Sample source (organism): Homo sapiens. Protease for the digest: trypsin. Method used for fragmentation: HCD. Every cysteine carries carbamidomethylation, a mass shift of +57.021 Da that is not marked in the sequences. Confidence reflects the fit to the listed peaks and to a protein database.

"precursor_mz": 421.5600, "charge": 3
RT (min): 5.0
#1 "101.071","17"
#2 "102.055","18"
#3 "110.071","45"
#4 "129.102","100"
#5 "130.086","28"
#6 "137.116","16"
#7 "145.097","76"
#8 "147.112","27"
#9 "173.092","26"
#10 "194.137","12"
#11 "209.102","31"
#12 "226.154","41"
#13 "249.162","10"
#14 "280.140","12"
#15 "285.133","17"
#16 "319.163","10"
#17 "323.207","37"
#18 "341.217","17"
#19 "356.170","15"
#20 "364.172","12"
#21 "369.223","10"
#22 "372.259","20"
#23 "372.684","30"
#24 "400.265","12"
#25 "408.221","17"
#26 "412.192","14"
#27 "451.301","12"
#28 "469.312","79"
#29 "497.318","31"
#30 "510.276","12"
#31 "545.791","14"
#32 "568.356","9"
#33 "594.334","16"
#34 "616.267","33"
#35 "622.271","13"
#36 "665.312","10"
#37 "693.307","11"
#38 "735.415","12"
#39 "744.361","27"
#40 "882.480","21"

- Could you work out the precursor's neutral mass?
  Evaluating 3 × (m/z − 1.00728) gives 1261.658 Da.

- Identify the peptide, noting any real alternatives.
  1. TAAHFHEPPKK (very strong, 99%)

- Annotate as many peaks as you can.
  102.055 [Imm-E] | 110.071 [Imm-H] | 129.102 [y1-H2O] | 130.086 [y1-NH3] | 145.097 [a2] | 147.112 [y1] | 173.092 [b2] | 280.140 [int(AAH)] | 323.207 [int(PPK)] | 356.170 [int(AHF)] | 372.259 [y3] | 451.301 [y4-H2O] | 469.312 [y4] | 510.276 [y8++] | 545.791 [y9++] | 665.312 [b6] | 735.415 [y6] | 882.480 [y7]